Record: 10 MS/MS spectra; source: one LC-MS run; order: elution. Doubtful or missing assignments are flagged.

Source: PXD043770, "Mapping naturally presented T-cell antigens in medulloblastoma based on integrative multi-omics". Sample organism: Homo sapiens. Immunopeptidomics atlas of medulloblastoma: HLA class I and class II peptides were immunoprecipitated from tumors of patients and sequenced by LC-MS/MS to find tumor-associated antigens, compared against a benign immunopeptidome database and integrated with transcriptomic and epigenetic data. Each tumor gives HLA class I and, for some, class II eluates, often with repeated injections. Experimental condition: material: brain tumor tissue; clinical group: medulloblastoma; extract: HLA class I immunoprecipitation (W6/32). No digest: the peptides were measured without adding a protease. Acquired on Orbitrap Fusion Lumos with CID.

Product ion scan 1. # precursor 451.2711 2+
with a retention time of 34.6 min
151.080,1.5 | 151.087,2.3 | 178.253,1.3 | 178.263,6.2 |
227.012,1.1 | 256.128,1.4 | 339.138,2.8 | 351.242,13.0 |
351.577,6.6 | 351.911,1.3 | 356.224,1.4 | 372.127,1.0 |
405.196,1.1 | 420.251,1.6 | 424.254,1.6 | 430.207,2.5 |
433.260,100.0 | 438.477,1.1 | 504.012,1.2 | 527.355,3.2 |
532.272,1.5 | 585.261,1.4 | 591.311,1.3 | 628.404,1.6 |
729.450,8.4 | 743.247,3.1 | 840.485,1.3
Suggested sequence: ATTTPIIGK (90%)
Formula: C40H72N10O13
Monoisotopic mass: 900.5280 Da
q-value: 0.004
Taxon: Homo sapiens
Fragment ions: [(527.355, "y5"), (628.404, "y6 +T"), (729.450, "y7 +T"), (356.224, "y7-H2O++"), (256.128, "b3-H2O")]

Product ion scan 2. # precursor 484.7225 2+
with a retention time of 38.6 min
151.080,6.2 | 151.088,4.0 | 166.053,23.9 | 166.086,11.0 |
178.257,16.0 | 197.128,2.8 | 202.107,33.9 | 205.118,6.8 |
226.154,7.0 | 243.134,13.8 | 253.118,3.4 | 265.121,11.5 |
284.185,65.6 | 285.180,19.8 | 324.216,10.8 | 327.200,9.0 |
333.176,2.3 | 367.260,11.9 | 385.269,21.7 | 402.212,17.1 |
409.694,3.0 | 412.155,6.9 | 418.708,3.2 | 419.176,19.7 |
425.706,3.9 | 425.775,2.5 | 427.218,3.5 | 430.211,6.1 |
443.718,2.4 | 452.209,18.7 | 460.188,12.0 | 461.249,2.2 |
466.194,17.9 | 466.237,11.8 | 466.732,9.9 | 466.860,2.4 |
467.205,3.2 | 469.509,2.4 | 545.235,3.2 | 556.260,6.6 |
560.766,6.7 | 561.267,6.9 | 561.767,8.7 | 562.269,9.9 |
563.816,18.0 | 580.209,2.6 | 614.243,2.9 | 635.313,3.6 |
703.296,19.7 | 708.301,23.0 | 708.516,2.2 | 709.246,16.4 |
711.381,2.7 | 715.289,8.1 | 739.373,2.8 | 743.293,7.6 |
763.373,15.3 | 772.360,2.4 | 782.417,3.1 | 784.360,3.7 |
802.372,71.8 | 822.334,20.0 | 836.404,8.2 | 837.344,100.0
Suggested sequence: KPGM[Oxidation]DYEL (98%)
Formula: C42H65N9O15S
Monoisotopic mass: 967.4321 Da
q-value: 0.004
Taxon: Homo sapiens
Fragment ions: [(743.293, "y6"), (226.154, "b2 +KP"), (430.211, "b4 +GM[Oxidation]"), (545.235, "b5 +D"), (708.301, "b6 +Y"), (837.344, "b7 +E"), (419.176, "b7++"), (243.134, "y2-H2O"), (822.334, "y7-H2O"), (580.209, "int PGM[Oxidation]DY"), (709.246, "int PGM[Oxidation]DYE")]

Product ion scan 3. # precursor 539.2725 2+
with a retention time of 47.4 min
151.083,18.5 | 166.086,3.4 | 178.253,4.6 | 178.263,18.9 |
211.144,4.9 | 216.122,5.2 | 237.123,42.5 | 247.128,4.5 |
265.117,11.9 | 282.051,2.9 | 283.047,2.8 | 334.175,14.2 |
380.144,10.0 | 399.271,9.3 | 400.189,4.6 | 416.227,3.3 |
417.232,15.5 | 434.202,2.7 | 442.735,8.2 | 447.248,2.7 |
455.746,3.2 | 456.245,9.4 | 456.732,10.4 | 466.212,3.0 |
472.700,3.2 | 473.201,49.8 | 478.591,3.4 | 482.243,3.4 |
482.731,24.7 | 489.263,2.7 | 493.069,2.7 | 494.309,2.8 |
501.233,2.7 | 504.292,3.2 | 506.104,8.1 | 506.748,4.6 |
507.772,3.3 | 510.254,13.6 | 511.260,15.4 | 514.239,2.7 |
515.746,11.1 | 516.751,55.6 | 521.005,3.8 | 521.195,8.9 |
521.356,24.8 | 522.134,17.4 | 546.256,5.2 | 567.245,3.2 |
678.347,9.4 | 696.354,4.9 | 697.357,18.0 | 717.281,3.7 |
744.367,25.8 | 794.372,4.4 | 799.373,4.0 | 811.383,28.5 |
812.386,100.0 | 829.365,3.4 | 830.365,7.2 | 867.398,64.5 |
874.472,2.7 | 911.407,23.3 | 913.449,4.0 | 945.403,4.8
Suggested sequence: LPPSHPDPAF (99%)
Formula: C51H72N12O14
Monoisotopic mass: 1076.5291 Da
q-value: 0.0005
Taxon: Homo sapiens
Fragment ions: [(166.086, "y1 +F"), (237.123, "y2 +A"), (334.175, "y3 +P"), (546.256, "y5 +PD"), (867.398, "y8 +PSH"), (434.202, "y8++"), (482.731, "y9++ +P"), (211.144, "b2 +LP"), (744.367, "b7"), (456.732, "b9++ +PA")]
Probably mixed in: TYDSVTDKF [z=2] - b2 265.117, b3 380.144, y4 510.254, y6 696.354, y7 811.383

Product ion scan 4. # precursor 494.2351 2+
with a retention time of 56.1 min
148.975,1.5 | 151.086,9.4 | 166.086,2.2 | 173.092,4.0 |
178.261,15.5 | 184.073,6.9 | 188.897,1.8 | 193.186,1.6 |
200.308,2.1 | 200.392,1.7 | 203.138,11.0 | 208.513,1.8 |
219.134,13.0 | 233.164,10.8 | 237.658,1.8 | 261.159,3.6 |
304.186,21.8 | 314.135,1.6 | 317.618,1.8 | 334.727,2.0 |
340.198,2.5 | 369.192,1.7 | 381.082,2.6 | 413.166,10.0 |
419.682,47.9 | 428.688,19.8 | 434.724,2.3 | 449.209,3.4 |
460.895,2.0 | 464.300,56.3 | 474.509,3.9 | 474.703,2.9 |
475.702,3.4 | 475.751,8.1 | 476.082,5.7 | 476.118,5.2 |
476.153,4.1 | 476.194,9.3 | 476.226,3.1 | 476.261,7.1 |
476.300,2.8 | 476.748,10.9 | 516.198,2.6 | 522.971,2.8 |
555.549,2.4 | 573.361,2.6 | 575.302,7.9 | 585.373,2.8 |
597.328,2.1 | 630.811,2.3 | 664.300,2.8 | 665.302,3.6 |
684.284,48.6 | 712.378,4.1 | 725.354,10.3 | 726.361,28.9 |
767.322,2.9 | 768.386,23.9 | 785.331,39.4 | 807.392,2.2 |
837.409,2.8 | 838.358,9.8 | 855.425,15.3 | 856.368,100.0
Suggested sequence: DPAEDGVTAL (90%)
Formula: C41H66N10O18
Monoisotopic mass: 986.4557 Da
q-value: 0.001
Taxon: Homo sapiens
Fragment ions: [(203.138, "y2 +AL"), (304.186, "y3 +T"), (575.302, "y6 +DGV"), (413.166, "b4"), (684.284, "b7 +DGV"), (785.331, "b8 +T"), (856.368, "b9 +A"), (767.322, "b8-H2O"), (838.358, "b9-H2O")]

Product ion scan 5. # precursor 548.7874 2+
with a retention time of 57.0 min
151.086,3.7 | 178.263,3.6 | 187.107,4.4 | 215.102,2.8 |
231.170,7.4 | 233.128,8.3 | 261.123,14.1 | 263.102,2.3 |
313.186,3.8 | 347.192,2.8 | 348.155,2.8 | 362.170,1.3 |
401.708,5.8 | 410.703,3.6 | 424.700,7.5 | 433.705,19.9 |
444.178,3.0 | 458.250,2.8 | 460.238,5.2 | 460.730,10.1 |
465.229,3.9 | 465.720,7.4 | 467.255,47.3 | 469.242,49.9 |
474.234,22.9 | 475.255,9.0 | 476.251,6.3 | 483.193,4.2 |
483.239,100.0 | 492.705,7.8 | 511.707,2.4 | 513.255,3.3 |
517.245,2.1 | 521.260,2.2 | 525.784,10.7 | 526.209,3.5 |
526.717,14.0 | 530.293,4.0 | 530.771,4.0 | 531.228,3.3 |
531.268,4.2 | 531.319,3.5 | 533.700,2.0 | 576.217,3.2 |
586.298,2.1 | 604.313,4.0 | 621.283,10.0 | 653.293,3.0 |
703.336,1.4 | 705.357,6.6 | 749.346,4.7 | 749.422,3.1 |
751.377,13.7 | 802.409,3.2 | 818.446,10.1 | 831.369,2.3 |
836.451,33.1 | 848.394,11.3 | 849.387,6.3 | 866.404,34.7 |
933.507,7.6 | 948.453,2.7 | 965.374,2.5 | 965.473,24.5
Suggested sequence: YPSKQFDVL (99%)
Formula: C52H77N11O15
Monoisotopic mass: 1095.5601 Da
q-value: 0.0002
Taxon: Homo sapiens
Fragment ions: [(231.170, "y2 +VL"), (749.422, "y6"), (836.451, "y7 +S"), (933.507, "y8 +P"), (467.255, "y8++"), (261.123, "b2 +YP"), (348.155, "b3 +S"), (476.251, "b4 +K"), (604.313, "b5 +Q"), (751.377, "b6 +F"), (866.404, "b7 +D"), (433.705, "b7++"), (965.473, "b8 +V"), (483.239, "b8++"), (475.255, "y4-H2O"), (818.446, "y7-H2O"), (458.250, "y8-H2O++"), (586.298, "b5-H2O"), (848.394, "b7-H2O"), (424.700, "b7-H2O++"), (948.453, "b8-NH3"), (474.234, "b8-H2O++"), (233.128, "a2"), (187.107, "int DV-CO"), (215.102, "int DV"), (263.102, "int FD"), (313.186, "int PSK"), (362.170, "int FDV"), (703.336, "int PSKQFD")]

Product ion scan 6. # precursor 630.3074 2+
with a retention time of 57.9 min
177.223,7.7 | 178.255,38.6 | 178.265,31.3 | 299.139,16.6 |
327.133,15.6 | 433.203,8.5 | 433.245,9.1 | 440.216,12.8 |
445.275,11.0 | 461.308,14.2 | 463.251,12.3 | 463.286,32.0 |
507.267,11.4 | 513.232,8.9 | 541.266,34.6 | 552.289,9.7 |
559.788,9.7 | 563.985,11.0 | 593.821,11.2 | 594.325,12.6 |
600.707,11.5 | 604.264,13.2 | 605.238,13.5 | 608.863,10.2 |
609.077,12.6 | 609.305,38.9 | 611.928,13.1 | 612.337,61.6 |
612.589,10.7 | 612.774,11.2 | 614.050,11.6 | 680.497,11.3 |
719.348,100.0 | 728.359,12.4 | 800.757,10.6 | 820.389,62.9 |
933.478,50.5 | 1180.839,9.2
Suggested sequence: YYLTPDGQRF (90%)
Formula: C59H82N14O17
Monoisotopic mass: 1258.5982 Da
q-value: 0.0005
Fragment ions: [(507.267, "y4"), (719.348, "y6 +PD"), (820.389, "y7 +T"), (933.478, "y8 +L"), (327.133, "b2 +YY"), (440.216, "b3 +L"), (541.266, "b4 +T"), (299.139, "a2")]

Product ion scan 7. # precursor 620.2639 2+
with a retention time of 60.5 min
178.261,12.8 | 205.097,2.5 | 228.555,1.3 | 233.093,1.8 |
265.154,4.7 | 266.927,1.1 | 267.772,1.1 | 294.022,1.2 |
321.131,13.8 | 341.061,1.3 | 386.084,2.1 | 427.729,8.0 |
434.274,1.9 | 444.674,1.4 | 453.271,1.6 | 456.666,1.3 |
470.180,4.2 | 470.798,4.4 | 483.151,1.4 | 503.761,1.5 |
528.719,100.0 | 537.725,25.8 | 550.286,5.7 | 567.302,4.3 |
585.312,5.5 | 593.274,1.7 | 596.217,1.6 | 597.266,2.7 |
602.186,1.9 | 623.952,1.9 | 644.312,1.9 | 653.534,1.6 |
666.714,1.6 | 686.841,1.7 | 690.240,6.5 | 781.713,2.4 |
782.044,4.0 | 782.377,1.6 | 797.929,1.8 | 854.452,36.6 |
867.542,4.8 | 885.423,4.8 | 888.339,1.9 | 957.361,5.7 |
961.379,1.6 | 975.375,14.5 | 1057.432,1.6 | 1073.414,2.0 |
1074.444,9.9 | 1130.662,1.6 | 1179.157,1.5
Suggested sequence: M[Oxidation]PDSENPTSVF (90%)
Formula: C52H78N12O21S
Monoisotopic mass: 1238.5125 Da
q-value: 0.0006
Taxon: Homo sapiens
Fragment ions: [(265.154, "y2 +VF"), (550.286, "y5 +PTS"), (690.240, "b6"), (888.339, "b8 +PT"), (975.375, "b9 +S"), (1074.444, "b10 +V"), (957.361, "b9-H2O")]

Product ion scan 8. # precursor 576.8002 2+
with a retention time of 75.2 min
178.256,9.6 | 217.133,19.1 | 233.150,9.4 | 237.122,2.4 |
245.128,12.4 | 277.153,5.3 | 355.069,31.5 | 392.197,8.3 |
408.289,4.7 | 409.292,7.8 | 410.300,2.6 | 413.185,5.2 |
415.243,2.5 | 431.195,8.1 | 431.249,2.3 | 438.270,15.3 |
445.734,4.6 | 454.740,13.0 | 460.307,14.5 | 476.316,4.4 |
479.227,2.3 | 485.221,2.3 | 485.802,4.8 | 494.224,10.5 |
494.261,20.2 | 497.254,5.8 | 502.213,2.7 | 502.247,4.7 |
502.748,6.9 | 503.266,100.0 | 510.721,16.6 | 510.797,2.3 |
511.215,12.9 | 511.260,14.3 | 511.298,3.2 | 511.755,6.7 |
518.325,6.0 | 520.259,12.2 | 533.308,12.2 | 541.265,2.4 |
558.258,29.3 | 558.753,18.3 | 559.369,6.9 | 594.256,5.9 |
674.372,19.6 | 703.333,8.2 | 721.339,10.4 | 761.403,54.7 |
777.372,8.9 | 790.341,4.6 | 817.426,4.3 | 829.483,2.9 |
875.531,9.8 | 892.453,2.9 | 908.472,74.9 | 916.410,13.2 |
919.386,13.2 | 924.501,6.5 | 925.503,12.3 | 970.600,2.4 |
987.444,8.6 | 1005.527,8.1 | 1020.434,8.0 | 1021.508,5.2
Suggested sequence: FPFSDKLGEL (99%)
Formula: C55H81N11O16
Monoisotopic mass: 1151.5863 Da
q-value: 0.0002
Taxon: Homo sapiens
Fragment ions: [(431.249, "y4"), (674.372, "y6 +DK"), (761.403, "y7 +S"), (908.472, "y8 +F"), (454.740, "y8++"), (1005.527, "y9 +P"), (503.266, "y9++"), (245.128, "b2 +FP"), (392.197, "b3 +F"), (479.227, "b4 +S"), (594.256, "b5 +D"), (892.453, "b8 +KLG"), (1021.508, "b9 +E"), (445.734, "y8-H2O++"), (494.261, "y9-H2O++"), (817.426, "b7-H2O"), (502.247, "b9-H2O++"), (217.133, "a2")]
Probably mixed in: M[Oxidation]PSVPDFETL [z=2] - y2 233.150, b4 431.195, y6 721.339, b7 790.341, b8 919.386, b9 1020.434

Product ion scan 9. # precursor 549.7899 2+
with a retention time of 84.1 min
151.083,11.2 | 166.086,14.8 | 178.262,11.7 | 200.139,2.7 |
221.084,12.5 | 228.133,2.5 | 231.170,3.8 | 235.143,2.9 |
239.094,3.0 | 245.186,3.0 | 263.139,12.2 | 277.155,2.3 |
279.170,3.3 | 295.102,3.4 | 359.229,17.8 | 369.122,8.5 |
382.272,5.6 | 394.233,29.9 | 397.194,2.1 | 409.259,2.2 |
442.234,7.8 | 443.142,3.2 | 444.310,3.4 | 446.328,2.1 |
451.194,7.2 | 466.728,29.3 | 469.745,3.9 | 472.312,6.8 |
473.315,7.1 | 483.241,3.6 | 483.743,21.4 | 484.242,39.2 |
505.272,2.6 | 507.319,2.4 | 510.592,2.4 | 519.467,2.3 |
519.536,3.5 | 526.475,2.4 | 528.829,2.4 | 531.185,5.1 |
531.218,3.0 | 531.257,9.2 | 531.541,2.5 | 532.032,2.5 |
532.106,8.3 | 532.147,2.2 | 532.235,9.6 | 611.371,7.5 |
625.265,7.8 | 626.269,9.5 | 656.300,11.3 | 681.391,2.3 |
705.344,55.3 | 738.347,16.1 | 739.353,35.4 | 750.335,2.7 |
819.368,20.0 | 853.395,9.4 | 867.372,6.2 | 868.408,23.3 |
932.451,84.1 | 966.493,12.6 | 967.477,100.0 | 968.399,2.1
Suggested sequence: VYVDDIYVI (99%)
Formula: C53H79N9O16
Monoisotopic mass: 1097.5645 Da
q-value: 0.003
Taxon: Homo sapiens
Fragment ions: [(231.170, "y2 +VI"), (394.233, "y3 +Y"), (507.319, "y4 +I"), (263.139, "b2 +VY"), (705.344, "b6"), (868.408, "b7 +Y"), (967.477, "b8 +V"), (235.143, "a2")]
Probably mixed in: TYNM[Oxidation]VLNLL [z=2] - y2 245.186, y3 359.229, y4 472.312, b5 625.265, b6 738.347

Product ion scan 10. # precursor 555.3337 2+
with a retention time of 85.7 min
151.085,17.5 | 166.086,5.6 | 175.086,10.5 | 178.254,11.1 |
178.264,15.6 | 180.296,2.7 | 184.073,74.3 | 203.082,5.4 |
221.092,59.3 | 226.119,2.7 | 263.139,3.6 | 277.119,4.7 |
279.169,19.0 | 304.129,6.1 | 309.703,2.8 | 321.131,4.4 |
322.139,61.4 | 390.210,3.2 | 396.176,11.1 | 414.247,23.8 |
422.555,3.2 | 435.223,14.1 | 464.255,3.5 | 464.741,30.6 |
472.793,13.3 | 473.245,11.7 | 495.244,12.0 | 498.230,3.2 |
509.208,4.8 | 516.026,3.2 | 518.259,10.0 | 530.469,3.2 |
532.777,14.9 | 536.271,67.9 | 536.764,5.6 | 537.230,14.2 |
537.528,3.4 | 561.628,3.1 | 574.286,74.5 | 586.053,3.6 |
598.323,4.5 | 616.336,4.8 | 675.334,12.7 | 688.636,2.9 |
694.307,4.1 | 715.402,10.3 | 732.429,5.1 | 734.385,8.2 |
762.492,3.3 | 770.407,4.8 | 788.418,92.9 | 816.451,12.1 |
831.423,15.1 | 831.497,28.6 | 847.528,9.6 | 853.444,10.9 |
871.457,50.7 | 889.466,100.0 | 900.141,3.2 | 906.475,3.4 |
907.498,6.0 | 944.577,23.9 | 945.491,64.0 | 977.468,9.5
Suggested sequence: VYKDLLVLF (70%)
Fragment ions: [(166.086, "y1 +F"), (279.169, "y2 +L"), (847.528, "y7"), (263.139, "b2 +VY"), (732.429, "b6"), (831.497, "b7 +V"), (944.577, "b8 +L"), (472.793, "b8++"), (715.402, "b6-NH3")]